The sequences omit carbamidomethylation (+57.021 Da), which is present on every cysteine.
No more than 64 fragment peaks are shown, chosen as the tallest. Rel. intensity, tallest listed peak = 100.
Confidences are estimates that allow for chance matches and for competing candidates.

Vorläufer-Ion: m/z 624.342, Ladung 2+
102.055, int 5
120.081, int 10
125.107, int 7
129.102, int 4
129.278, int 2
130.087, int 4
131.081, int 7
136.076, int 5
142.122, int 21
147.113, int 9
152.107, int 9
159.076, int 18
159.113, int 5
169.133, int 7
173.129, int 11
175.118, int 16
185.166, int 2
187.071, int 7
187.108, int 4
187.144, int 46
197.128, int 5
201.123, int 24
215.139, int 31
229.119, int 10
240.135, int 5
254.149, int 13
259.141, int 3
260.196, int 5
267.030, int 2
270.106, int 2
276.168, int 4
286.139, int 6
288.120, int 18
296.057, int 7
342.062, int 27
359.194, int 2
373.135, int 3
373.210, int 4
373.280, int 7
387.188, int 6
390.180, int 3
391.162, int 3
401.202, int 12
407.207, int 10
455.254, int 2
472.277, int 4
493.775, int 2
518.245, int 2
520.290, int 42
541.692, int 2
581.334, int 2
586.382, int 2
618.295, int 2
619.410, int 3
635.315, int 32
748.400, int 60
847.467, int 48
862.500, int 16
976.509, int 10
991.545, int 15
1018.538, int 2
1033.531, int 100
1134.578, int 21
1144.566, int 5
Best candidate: LTGEVLDIMTR - 90%
PTMs: none; Calculated mass: 1246.6591 Da; Backbone bonds with an ion: 10 of 10; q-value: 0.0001; Protein's organism: Danio rerio; Observed mass: 1246.669 Da
Fragment ions: [(102.06, "immonium E"), (131.08, "int TG-CO"), (159.08, "int TG"), (175.12, "y1+"), (187.07, "int GE"), (187.14, "a2+"), (197.13, "b2-H2O+"), (201.12, "int EV-CO"), (215.14, "b2+"), (229.12, "int EV"), (254.15, "b3-H2O+"), (259.14, "y2-NH3+"), (270.11, "int TGE-H2O"), (276.17, "y2+"), (286.14, "int GEV"), (288.12, "int TGE"), (373.21, "a4+"), (387.19, "int TGEV"), (390.18, "y3-NH3+"), (401.20, "b4+"), (407.21, "y3+"), (520.29, "y4+"), (618.30, "y5-NH3+"), (635.32, "y5+"), (748.40, "y6+"), (847.47, "y7+"), (976.51, "y8+"), (1033.53, "y9+"), (1134.58, "y10+")]

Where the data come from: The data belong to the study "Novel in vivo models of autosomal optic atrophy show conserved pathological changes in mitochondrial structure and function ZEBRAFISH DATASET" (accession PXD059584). Sample source (organism): Danio rerio. Recorded for this sample: material: larval heads. Cleavage enzyme: trypsin. Mass spectrometer: Q Exactive. Fragment m/z values are singly charged equivalents where a charge could be assigned, and as recorded otherwise.